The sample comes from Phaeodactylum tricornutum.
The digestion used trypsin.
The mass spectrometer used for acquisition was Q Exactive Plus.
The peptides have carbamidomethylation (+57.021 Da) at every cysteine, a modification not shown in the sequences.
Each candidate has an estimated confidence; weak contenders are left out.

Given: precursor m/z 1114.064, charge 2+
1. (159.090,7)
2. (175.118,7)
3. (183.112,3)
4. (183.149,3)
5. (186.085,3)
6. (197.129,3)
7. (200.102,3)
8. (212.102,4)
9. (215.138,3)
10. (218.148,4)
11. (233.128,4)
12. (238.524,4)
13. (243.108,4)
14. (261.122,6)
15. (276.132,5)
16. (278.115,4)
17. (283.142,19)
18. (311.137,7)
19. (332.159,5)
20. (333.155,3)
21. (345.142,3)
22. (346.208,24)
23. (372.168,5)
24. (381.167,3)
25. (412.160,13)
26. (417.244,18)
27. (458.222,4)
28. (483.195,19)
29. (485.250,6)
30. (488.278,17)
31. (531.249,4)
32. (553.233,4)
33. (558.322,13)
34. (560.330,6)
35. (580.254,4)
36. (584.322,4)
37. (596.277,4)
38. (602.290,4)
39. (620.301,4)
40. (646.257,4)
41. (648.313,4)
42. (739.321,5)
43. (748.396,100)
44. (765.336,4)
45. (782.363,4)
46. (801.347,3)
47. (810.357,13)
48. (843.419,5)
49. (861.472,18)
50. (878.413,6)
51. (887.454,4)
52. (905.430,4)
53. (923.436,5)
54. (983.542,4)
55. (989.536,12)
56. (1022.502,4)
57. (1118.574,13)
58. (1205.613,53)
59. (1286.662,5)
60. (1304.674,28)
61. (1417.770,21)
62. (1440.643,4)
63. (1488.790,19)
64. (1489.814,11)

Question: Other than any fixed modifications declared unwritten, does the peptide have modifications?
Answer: Modifications to report: none.

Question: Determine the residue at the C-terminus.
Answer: Lysine (K)

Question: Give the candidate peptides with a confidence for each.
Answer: YFQGGWALVSEQLPYAAGAAK 99%

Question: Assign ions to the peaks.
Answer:
* 748.40 = y8
* 1205.61 = y12
* 1304.67 = y13
* 346.21 = y4
* 1417.77 = y14
* 283.14 = a2
* 1488.79 = y15
* 417.24 = y5
* 861.47 = y9
* 488.28 = y6
* 1118.57 = y11
* 810.36 = b7
* 989.54 = y10
* 311.14 = b2
* 159.09 = Imm-W
* 261.12 = int(PY)
* 739.32 = b6
* 332.16 = int(PYA)
* 276.13 = int(FQ)
* 1286.66 = y13-H2O
* 923.44 = b8
* 458.22 = int(SEQL)
* 1022.50 = b9
* 243.11 = int(QGG)
* 905.43 = b8-H2O
* 218.15 = y2
* 553.23 = b5
* 233.13 = int(PY-CO)
* 333.16 = int(FQG)
* 200.10 = int(AAG)
* 186.09 = int(QG)